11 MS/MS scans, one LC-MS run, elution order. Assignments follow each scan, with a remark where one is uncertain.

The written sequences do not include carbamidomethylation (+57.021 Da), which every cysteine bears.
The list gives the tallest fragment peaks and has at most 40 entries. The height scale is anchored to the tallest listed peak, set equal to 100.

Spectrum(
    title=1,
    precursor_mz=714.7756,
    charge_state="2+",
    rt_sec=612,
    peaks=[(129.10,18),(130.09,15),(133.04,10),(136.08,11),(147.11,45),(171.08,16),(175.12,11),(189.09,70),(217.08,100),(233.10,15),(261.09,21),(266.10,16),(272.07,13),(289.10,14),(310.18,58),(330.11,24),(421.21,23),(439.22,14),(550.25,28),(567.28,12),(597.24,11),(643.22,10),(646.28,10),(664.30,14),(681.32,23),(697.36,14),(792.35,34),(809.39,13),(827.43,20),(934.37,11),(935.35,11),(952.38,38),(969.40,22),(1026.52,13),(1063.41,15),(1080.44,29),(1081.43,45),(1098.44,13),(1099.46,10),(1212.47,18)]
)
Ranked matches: not identified

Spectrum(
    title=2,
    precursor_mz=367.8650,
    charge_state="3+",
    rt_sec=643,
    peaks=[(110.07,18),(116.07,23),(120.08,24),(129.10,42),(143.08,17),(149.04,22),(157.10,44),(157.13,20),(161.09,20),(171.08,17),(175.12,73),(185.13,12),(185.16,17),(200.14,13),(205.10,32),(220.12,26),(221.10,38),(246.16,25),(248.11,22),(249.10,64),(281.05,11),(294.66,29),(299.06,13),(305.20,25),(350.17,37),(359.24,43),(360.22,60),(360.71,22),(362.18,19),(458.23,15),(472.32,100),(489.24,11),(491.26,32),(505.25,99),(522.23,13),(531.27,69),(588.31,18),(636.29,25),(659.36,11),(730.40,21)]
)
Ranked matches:
* LAQENAWLR selected as M+1	very weak
Peak labels: y(1) = 175.12, a(2) = 157.13, b(2) = 185.13, y(5) = 659.36

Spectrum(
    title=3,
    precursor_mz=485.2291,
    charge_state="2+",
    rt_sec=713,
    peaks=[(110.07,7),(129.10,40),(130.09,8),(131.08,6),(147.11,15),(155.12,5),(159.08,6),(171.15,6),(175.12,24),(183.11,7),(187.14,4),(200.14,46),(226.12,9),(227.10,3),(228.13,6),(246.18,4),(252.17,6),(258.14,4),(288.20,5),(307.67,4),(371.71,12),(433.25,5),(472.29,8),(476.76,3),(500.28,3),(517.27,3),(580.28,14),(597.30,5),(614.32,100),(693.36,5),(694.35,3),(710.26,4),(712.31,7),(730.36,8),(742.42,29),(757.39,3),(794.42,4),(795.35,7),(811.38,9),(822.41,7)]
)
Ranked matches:
* SAVEDEGLK with a sodium ion in place of a proton (+21.982 Da) (unlocalised)	weak
Peak labels: y(1)-H2O = 129.10, y(1) = 147.11, y(7) = 811.38, y(1)-NH3 = 130.09, y(6) = 712.31, a(2) = 131.08, b(2) = 159.08, b(3) = 258.14, b(7) = 710.26

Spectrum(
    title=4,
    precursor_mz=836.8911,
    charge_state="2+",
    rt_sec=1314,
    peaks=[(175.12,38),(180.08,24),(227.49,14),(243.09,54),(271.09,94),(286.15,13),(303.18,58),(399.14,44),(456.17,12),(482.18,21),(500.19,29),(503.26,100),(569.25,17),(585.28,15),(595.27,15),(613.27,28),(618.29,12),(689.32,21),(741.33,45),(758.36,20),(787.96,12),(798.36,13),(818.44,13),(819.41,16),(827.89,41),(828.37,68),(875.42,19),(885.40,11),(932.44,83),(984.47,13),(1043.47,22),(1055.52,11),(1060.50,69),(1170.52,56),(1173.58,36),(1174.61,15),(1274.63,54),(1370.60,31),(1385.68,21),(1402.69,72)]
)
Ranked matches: unassigned

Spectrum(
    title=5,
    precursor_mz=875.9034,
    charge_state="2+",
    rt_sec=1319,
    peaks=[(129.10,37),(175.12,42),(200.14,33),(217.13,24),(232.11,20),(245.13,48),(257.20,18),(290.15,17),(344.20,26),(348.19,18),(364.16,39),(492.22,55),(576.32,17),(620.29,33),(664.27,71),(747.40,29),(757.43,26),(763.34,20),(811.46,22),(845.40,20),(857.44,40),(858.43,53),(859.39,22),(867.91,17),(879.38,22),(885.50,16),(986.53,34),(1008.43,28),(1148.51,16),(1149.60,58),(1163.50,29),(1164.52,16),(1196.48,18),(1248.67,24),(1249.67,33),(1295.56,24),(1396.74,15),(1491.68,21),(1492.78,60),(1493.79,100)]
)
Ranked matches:
* QVDLERECVSQEEK selected as M+2	very weak
* Q[+0.9840]VDLERECVSQEEK selected as M+1	very weak
The 1 Da shift has two readings: isotope or deamidation.
Peak labels under the best match: y(1)-H2O = 129.10, a(2) = 200.14, y(5) = 620.29, y(8) = 1008.43, y(7) = 879.38, y(9) = 1164.52

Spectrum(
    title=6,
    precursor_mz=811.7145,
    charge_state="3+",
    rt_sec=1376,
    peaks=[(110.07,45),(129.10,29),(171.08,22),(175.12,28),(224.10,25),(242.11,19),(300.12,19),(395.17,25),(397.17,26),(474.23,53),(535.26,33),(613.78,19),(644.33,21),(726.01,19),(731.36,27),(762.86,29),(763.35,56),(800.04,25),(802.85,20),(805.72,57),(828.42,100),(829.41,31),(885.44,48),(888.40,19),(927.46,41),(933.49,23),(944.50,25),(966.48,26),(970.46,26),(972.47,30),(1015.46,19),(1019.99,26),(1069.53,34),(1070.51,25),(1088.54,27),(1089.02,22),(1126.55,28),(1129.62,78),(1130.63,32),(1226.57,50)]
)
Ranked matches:
* EQHVEHQEAEHLGLQLEQEK, carrying a sodium ion in place of a proton (+21.982 Da) at an undetermined site	weak
Peak labels: parent-H2O^3+ = 805.72, imm(H) = 110.07, y(1)-H2O = 129.10, y(17)^2+ = 1019.99, y(16)^2+ = 970.46, b(3) = 395.17, y(8) = 944.50, b(17)^2+ = 1015.46, y(18)^3+ = 726.01, b(7) = 888.40

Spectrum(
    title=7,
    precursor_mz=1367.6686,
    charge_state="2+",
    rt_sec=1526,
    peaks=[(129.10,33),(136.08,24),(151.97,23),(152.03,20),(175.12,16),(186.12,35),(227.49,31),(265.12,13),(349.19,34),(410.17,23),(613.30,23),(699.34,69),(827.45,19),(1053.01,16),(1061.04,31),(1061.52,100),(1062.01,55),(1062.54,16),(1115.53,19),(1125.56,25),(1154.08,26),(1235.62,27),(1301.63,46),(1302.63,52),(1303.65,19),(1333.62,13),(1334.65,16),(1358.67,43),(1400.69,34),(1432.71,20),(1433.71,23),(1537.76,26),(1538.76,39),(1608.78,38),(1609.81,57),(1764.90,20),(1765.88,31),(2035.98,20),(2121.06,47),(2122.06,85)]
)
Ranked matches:
* YTYGKPMQGVAHVSVCQKPYTYR selected as M+1	strong
Share of listed intensity explained: 61%
Protein: Alpha-2-macroglobulin like 1 (A2ML1, F1MB32)
Peak labels: y(18) 13C = 2122.06, y(5) = 699.34, y(10) 13C = 1302.63, y(18) = 2121.06, y(10) = 1301.63, parent-NH3^2+ = 1358.67, y(12) 13C = 1538.76, y(13) = 1608.78, int(GK) = 186.12, int(YGK) = 349.19, y(11) = 1400.69, y(18)^2+ = 1061.04, y(12) = 1537.76, imm(Y) = 136.08, b(5) = 613.30, b(3)-H2O = 410.17, b(13) 13C = 1433.71, y(15) = 1764.90, b(13) = 1432.71, y(8) = 1115.53, y(6) = 827.45, y(1) = 175.12, b(2) = 265.12, b(12) = 1333.62

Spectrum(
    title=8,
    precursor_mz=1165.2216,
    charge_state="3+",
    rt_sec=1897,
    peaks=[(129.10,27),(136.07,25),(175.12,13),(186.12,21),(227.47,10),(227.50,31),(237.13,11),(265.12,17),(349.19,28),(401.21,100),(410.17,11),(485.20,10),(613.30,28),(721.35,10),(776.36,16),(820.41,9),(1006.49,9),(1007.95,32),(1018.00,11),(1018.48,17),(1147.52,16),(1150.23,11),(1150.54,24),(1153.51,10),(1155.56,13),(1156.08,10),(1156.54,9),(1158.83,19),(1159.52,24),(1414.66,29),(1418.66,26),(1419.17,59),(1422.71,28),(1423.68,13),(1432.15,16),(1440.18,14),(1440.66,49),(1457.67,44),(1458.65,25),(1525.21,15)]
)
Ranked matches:
* YTYGKPMQ[+0.9840]GVAHVSVCQKPYTYRYPDPER selected as M+2	weak
* YTYGKPMQGVAHVSVCQ[+0.9840]KPYTYRYPDPER selected as M+2	weak
* YTYGKPMQGVAHVSVCQKPYTYRYPDPER selected as M+3	very weak
The 1 Da shift has two readings: isotope or deamidation.
Protein: Alpha-2-macroglobulin like 1 (A2ML1, F1MB32)
Peak labels under the best match: y(3) = 401.21, b(5) = 613.30, int(YGK) = 349.19, imm(Y) = 136.07, b(2) = 265.12, b(18)^2+ = 1018.48, y(6) = 776.36, b(24)^2+ = 1440.18, y(1) = 175.12, b(3)-H2O = 410.17, a(2) = 237.13, b(4) = 485.20

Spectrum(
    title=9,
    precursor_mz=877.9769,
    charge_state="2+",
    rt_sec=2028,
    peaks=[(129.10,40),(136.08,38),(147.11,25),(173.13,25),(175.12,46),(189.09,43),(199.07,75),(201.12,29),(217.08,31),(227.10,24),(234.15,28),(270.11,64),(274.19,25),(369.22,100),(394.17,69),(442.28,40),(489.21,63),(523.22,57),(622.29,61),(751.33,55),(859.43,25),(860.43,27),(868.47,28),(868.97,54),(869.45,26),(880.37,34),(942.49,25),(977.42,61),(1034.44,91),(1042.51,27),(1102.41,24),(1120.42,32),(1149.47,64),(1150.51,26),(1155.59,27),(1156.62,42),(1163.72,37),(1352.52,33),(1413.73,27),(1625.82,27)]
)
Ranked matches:
* KPDSGLTLQESGVPGLR selected as M+1	strong
Share of listed intensity explained: 14%
Peak labels: parent-NH3^2+ = 868.97, y(1) = 175.12, y(11) = 1156.62, y(4) = 442.28, parent-H2O^2+ = 868.47, y(9) = 942.49

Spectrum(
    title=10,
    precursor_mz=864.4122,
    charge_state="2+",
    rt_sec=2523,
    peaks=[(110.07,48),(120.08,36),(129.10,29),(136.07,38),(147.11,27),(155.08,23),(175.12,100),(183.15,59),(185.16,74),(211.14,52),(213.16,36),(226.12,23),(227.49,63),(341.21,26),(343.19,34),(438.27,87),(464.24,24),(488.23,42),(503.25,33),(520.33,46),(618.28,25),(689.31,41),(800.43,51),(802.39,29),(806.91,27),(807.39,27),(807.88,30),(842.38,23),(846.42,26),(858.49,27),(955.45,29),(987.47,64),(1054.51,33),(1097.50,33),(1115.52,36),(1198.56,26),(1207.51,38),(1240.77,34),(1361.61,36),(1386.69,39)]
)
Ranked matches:
* [+26.0157]-QCANLQNAIADAEQR	strong
Share of listed intensity explained: 24%
Peak labels: y(1) = 175.12, y(9) = 987.47, y(6) = 689.31, y(10) = 1115.52, y(4) = 503.25, y(10)-H2O = 1097.50, y(7) = 802.39, y(5) = 618.28, b(1) = 155.08

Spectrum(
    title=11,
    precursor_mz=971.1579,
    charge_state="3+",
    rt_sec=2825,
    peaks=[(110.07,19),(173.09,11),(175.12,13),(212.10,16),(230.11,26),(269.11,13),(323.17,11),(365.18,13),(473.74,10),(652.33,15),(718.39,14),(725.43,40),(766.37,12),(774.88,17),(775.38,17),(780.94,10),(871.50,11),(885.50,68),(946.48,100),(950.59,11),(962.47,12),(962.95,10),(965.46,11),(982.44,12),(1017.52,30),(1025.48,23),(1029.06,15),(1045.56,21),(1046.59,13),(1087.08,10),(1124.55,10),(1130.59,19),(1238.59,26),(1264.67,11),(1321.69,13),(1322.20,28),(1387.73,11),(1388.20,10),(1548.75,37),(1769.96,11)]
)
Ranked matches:
* HMDGGQIDGQ[+0.9840]EITATAVLAPWPRPPPR	weak
Peak labels: y(25)^2+ = 1322.20, imm(H) = 110.07, b(2) = 269.11, y(1) = 175.12, y(24)^2+ = 1264.67, y(26)^2+ = 1387.73, y(20)^2+ = 1087.08

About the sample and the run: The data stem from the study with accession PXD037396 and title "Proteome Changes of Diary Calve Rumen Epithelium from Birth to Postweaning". The sample material stems from Bos taurus. The study follows how the rumen epithelium of dairy calves changes in protein make-up from birth to after weaning. Male Holstein calves were sampled at day 0, 30, 60 and 90 of age, five per age. Their rumen epithelium was profiled by label-free shotgun proteomics. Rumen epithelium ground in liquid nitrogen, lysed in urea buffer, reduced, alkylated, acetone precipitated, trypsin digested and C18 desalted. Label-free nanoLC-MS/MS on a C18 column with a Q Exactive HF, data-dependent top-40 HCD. Recorded for this sample: strain: Holstein; material: rumen epithelium. The proteins underwent trypsin digestion. The measurements used Q Exactive HF as the mass spectrometer and HCD for fragmentation.